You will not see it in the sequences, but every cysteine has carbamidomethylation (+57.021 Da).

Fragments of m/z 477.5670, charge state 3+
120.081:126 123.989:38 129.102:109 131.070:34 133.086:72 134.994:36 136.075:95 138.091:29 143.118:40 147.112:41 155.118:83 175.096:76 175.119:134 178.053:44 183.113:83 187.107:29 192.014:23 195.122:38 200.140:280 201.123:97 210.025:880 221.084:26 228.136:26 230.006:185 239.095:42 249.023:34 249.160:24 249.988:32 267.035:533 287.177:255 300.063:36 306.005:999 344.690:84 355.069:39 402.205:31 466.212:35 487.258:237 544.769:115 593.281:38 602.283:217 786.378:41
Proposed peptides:
1. NLDDGIDDERLR	very high
Modifications: none
Chemical formula: C57H95N19O24
Calculated mass: 1429.6797 Da
Bonds covered: 7 of 11
Measured neutral mass: 1429.679 Da
Peak labels:
175.12	y1
287.18	y4^2
344.69	y5^2
402.21	y6^2
487.26	y8^2
544.77	y9^2
602.28	y10^2
228.14	b2
786.38	y6-17
593.28	y10-18^2
200.14	a2

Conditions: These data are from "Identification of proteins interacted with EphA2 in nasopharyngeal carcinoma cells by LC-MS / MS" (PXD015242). Taxonomy: Homo sapiens. Conditions of this sample: strain: 5-8F nasopharyngeal carcinoma cell line; material: cell lysate; health: nasopharyngeal carcinoma; extract: anti-EphA2 co-immunoprecipitate, SDS-PAGE in-gel tryptic digest. The enzyme used for digestion was trypsin. Instrument: Q Exactive; fragmentation: HCD.